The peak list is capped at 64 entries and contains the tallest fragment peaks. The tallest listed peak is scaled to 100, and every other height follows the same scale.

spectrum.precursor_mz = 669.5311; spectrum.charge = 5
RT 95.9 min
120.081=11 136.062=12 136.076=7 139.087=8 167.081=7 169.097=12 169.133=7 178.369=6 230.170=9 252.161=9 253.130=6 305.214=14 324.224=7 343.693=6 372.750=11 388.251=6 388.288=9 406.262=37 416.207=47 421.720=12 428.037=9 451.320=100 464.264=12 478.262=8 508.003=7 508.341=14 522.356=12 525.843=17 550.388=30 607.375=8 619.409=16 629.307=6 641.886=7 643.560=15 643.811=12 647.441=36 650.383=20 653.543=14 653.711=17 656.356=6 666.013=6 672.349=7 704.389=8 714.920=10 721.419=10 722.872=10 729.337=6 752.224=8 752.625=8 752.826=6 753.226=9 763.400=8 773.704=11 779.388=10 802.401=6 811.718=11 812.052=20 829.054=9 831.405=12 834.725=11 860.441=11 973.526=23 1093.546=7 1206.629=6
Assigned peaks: imm. F (120.08); whole tag (305.21); y3^2 (324.22); y4^2 (372.75); b1 (406.26); y1 (451.32); y2 (550.39); y3 (647.44); b3 (650.38); b9^2 (672.35); b4 (721.42); b10^2 (722.87); b11-H2O^2 (763.40); b17^3 (773.70); b18^3 (811.72); b18^3 M+1 (812.05); b7 (1093.55); b8 (1206.63)
Top candidate: [TMTpro]-TPFAEDQLHTVPERS[Phospho]PENS[Phospho]PPVK[TMTpro] (more likely than not); [TMTpro]-TPFAEDQLHT[Phospho]VPERS[Phospho]PENSPPVK[TMTpro] (less likely); [TMTpro]-TPFAEDQLHT[Phospho]VPERSPENS[Phospho]PPVK[TMTpro] (less likely)
The doubt is over which residue is modified.
Protein match: Protein Shroom3 (Shroom3, Q9QXN0); Position in protein: 425-447

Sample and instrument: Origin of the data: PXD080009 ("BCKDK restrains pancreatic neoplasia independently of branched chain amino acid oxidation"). This sample is of Mus musculus origin. Sample conditions: material: pancreas tissue; extract: phosphopeptide enrichment (Fe-NTA). Proteins were digested with trypsin. The instrument in this experiment was Orbitrap Fusion Lumos; ions were fragmented by HCD.